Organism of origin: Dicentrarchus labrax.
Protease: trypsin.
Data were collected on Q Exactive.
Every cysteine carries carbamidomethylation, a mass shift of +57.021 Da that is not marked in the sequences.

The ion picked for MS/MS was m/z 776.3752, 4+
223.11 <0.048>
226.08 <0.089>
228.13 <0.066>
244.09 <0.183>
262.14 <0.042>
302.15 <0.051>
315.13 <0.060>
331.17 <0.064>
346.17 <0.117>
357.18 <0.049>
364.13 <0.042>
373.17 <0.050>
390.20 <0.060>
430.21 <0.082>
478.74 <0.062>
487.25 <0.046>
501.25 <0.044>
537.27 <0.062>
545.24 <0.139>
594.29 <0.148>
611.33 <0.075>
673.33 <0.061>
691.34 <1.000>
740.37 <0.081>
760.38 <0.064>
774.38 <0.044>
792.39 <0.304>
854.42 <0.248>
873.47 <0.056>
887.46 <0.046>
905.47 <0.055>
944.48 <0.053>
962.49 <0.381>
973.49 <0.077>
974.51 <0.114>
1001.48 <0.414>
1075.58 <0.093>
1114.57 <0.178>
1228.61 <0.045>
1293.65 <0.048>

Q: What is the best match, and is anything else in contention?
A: GVFHGIENFINEASYMSMLGLTPGFQDK (99%)

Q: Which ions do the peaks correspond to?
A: int(EN-H2O) at 226.08 | int(IN) at 228.13 | int(EN) at 244.09 | y2+ at 262.14 | int(PGF) at 302.15 | int(NEA) at 315.13 | y6++ at 346.17 | int(IEN) at 357.18 | y3-NH3+ at 373.17 | y3+ at 390.20 | int(PGFQ) at 430.21 | b9++ at 501.25 | y4+ at 537.27 | int(PGFQD) at 545.24 | y5+ at 594.29 | b6+ at 611.33 | y6-H2O+ at 673.33 | y6+ at 691.34 | b7+ at 740.37 | y7-H2O+ at 774.38 | y7+ at 792.39 | b8+ at 854.42 | y8-H2O+ at 887.46 | y8+ at 905.47 | y9-H2O+ at 944.48 | y9+ at 962.49 | a9+ at 973.49 | b9+ at 1001.48 | y10+ at 1075.58 | b10+ at 1114.57 | b11+ at 1228.61 | y12+ at 1293.65